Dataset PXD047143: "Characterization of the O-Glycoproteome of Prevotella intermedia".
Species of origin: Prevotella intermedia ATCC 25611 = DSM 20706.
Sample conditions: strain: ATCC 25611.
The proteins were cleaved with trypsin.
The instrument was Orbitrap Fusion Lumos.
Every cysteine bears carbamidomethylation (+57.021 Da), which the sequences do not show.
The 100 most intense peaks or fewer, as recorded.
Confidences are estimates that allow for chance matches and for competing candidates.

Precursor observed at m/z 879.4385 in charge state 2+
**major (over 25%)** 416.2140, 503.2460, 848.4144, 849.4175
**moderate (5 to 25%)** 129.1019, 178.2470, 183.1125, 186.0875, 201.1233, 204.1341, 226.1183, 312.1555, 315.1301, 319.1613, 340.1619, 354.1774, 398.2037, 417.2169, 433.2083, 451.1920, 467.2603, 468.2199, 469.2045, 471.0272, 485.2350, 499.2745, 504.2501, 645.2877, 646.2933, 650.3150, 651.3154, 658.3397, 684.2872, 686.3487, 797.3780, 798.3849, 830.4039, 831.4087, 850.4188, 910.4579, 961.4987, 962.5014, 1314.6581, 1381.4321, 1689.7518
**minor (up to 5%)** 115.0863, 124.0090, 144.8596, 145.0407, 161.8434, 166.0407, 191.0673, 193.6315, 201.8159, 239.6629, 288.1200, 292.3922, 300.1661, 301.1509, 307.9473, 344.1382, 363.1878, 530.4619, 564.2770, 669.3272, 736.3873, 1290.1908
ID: LSEGGPQQIPTFSPN[Deamidated]GK, 99%
PTMs: deamidation on N15
Molecular formula: C77H120N20O27
Monoisotopic mass: 1756.8632 Da
Error: -0.4 ppm
Explained intensity: 75%
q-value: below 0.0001
Observed mass: 1756.862 Da
Stretches of unproven order: L1-S2, E3-G4, P6-Q8, P10-T11, G16-K17
Explained peaks:
y1-H2O	129.1019
b2-H2O	183.1125
b2	201.1233
y2	204.1341
internal-PQ	226.1183
y3-H2O	301.1509
b3-H2O	312.1555
y3	319.1613
internal-GGPQ	340.1619
internal-PQQ	354.1774
y4-H2O	398.2037
y4	416.2140
y4 M+1	417.2169
internal-PTFS	433.2083
internal-PQQI	467.2603
y5-H2O	485.2350
y5	503.2460
y5 M+1	504.2501
internal-PTFSPN[Deamidated]	645.2877
internal-PTFSPN[Deamidated] M+1	646.2933
y6	650.3150
y13^2	686.3487
b8	797.3780
y8-H2O	830.4039
y8-H2O M+1	831.4087
y8	848.4144
y8 M+1	849.4175
y8 M+2	850.4188
b9	910.4579
y9	961.4987
y9 M+1	962.5014
y12	1314.6581